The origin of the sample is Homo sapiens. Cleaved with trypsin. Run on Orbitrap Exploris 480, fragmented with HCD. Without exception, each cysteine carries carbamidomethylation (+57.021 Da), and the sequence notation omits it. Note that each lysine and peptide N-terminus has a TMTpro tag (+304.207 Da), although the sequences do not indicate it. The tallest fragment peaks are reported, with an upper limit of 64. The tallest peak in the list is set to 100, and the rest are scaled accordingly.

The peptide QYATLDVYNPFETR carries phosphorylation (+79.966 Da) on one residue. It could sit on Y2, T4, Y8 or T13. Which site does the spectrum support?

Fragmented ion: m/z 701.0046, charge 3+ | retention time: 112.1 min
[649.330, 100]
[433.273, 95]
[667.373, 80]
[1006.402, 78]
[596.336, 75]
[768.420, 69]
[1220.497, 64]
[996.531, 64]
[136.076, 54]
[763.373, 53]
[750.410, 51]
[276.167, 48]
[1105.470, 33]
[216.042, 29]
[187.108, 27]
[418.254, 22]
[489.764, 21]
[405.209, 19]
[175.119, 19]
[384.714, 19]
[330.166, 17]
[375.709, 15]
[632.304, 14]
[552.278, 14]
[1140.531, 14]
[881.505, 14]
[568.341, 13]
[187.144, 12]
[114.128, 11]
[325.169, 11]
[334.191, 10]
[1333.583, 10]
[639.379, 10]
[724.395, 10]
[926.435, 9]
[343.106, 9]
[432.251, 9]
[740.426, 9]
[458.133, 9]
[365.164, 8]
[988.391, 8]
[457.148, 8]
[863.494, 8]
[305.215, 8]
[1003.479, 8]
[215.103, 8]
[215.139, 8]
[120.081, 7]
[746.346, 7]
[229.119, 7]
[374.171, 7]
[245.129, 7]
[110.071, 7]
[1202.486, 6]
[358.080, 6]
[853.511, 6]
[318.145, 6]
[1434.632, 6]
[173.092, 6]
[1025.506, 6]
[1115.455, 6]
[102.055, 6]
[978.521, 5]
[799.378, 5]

The peptide is QYATLDVY(ph)NPFETR, with the modification on Y8. Placement on Y8 fits b4 at 768.420, y7 at 1006.402 and y9 at 1220.497; placement on T4 does not. A fit to y2 at 276.167, y5 at 649.330 and y6 at 763.373 is obtained with Y8 and not with T13. Judged by b2 at 596.336, b3 at 667.373 and y7 at 1006.402, the fit is to Y8 and not to Y2.

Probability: 99%
What each peak is: 649.330 -> y5, 433.273 -> b1, 667.373 -> b3, 1006.402 -> y7, 596.336 -> b2, 768.420 -> b4, 1220.497 -> y9, 996.531 -> b6, 136.076 -> immonium Y, 763.373 -> y6, 750.410 -> b4-H2O, 276.167 -> y2, 1105.470 -> y8, 216.042 -> immonium Y(ph), 187.108 -> DV-CO internal, 405.209 -> y3, 175.119 -> y1, 330.166 -> TLD internal, 632.304 -> y5-NH3, 552.278 -> y4, 881.505 -> b5, 568.341 -> a2, 187.144 -> TL-CO internal, 325.169 -> y5^2+, 1333.583 -> y10, 639.379 -> a3, 343.106 -> VY(ph) internal, 740.426 -> a4, 458.133 -> DVY(ph) internal, 988.391 -> y7-H2O, 457.148 -> VY(ph)N internal, 863.494 -> b5-H2O, 305.215 -> whole tag, 215.103 -> DV internal, 215.139 -> TL internal, 120.081 -> immonium F, 746.346 -> y6-NH3, 229.119 -> LD internal, 374.171 -> PFE internal, 245.129 -> PF internal, 1202.486 -> y9-H2O, 358.080 -> Y(ph)N internal, 853.511 -> a5, 1434.632 -> y11, 173.092 -> AT internal, 102.055 -> immonium E, 978.521 -> b6-H2O